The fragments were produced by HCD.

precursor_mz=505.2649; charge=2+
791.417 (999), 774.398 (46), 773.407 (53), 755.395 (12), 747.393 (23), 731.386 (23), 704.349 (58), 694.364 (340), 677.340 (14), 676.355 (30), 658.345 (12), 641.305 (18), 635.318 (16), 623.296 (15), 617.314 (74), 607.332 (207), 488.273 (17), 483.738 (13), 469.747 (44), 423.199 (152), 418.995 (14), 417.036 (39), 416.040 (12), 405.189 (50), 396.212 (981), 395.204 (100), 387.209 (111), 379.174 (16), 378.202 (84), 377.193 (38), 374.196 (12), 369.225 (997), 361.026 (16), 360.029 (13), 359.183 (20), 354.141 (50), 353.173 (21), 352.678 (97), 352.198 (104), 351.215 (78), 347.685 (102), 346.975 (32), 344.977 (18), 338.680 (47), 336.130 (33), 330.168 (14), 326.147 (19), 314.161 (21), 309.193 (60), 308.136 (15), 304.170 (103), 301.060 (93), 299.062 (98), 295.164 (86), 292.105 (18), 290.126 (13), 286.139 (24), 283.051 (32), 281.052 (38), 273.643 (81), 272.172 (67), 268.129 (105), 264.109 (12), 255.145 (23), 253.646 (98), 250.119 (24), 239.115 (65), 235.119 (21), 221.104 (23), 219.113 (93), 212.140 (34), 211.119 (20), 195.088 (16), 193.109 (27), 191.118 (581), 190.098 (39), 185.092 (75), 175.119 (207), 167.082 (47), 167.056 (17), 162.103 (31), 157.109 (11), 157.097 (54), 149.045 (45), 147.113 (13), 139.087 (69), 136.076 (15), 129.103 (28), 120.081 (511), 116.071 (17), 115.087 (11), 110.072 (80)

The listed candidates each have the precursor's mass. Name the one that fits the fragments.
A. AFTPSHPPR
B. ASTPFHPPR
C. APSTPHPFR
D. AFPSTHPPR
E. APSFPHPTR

The answer is AFPSTHPPR, option D. Matched fragment ions of the b and y series: 9 for A, 6 for B, 2 for C, 13 for D and 4 for E.

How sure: confident
What each peak is:
175.119: y1
272.172: y2
369.225: y3
253.646: y4^2+
607.332: y5
304.170: y5^2+
694.364: y6
347.685: y6^2+
791.417: y7
396.212: y7^2+
469.747: y8^2+
219.113: b2
641.305: b6
157.109: y1-18
255.145: y2-17
351.215: y3-18
352.198: y3-17
488.273: y4-18
295.164: y5-18^2+
676.355: y6-18
677.340: y6-17
338.680: y6-18^2+
773.407: y7-18
774.398: y7-17
387.209: y7-18^2+
623.296: b6-18
191.118: a2
157.097: int. PS-28
167.082: int. PS-18
185.092: int. PS
211.119: int. TH-28
221.104: int. TH-18
235.119: int. HP
239.115: int. TH
268.129: int. PST-18
286.139: int. PST
308.136: int. STH-18
326.147: int. STH
423.199: int. PSTH
110.072: immonium H
120.081: immonium F